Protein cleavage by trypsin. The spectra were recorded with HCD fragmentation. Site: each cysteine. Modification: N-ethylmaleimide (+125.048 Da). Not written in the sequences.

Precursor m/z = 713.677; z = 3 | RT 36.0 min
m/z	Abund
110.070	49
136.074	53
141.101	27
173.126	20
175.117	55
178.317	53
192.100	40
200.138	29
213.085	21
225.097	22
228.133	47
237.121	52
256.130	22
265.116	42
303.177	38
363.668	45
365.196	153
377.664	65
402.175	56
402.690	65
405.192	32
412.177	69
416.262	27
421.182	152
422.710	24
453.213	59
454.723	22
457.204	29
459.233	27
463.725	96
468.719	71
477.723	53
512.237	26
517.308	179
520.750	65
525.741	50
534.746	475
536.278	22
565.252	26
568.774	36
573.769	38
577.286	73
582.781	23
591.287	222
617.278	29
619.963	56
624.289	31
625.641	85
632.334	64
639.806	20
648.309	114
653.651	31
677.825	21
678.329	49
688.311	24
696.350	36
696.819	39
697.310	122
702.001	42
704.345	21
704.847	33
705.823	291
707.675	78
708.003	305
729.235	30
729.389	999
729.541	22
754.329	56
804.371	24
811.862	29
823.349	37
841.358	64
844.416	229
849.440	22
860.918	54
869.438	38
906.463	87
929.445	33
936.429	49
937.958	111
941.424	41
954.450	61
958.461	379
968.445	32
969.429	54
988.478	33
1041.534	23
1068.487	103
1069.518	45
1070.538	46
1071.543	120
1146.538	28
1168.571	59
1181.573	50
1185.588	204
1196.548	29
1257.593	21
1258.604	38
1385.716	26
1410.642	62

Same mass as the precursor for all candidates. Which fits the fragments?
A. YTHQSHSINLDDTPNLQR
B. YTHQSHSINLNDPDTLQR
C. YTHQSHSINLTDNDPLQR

It's B: YTHQSHSINLNDPDTLQR.

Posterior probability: 99%
Annotation: y1 (175.117) | y2 (303.177) | y3 (416.262) | y4 (517.308) | y5 (632.334) | y6 (729.389) | y6++ (365.196) | y7 (844.416) | y7++ (422.710) | y8 (958.461) | y9 (1071.543) | y9++ (536.278) | y10 (1185.588) | y12 (1385.716) | y15++ (869.438) | y16++ (937.958) | y16+++ (625.641) | y17++ (988.478) | b2 (265.116) | b3 (402.175) | b5 (617.278) | b6 (754.329) | b6++ (377.664) | b7 (841.358) | b7++ (421.182) | b8 (954.450) | b8++ (477.723) | b9 (1068.487) | b9++ (534.746) | b10 (1181.573) | b10++ (591.287) | b11++ (648.309) | b12 (1410.642) | b12++ (705.823) | b14++ (811.862) | y8-NH3 (941.424) | y10-NH3 (1168.571) | y15-NH3++ (860.918) | y16-NH3++ (929.445) | b7-H2O (823.349) | b7-H2O++ (412.177) | b8-H2O (936.429) | b8-H2O++ (468.719) | b9-H2O++ (525.741) | b10-NH3++ (582.781) | b11-NH3++ (639.806) | b12-H2O++ (696.819) | b12-NH3++ (697.310) | a2 (237.121) | p-H2O+++ (707.675) | p-NH3+++ (708.003) | int IN-CO (200.138) | int DP (213.085) | int SH (225.097) | int IN (228.133) | int NLND (457.204) | immonium H (110.070) | immonium Y (136.074)